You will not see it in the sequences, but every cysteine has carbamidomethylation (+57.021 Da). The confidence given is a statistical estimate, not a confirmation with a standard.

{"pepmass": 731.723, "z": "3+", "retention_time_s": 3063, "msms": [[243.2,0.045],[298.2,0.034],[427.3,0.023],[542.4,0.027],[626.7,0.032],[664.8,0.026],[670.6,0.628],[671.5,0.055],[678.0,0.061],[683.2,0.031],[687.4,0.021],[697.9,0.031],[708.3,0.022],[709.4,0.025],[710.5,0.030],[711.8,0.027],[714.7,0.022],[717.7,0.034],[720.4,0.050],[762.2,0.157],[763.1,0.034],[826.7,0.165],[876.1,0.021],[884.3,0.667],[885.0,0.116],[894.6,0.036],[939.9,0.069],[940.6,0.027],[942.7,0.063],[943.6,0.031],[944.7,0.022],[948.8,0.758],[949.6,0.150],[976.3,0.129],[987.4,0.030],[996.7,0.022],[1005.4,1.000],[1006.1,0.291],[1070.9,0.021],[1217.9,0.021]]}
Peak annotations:
* 687.4 = y7
* 942.7 = y10
* 1217.9 = y12
* 678.0 = y13^2
* 762.2 = y15^2
* 826.7 = y16^2
* 884.3 = y17^2
* 948.8 = y18^2
* 1005.4 = y19^2
* 670.6 = y19^3
* 708.3 = y20^3
* 298.2 = b3
* 427.3 = b4
* 542.4 = b5
* 976.3 = b9
* 243.2 = y2-17
* 709.4 = b13-18^2
* 943.6 = y10 M+1
Peptide call: AILEDEAPHFQPSAVGALSLK, probability 0.99
PTMs: none
Formula: C99H157N25O31
Calculated monoisotopic mass: 2192.1477 Da
Bonds covered: 10 of 20
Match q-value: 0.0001
Source protein: Uncharacterized protein (TB927.1.3010, Q4GYS2)
Location: 123-143
Observed mass: 2192.147 Da

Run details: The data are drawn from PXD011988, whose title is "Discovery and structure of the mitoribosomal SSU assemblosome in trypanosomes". Source species: Trypanosoma brucei brucei TREU927. Sample conditions: strain: TREU927; material: affinity-purified mitoribosomal small subunit assembly intermediate. Proteins were cut into peptides with trypsin. The peptides were measured on LTQ Orbitrap Elite. Fragment m/z values are accurate only to about 0.5.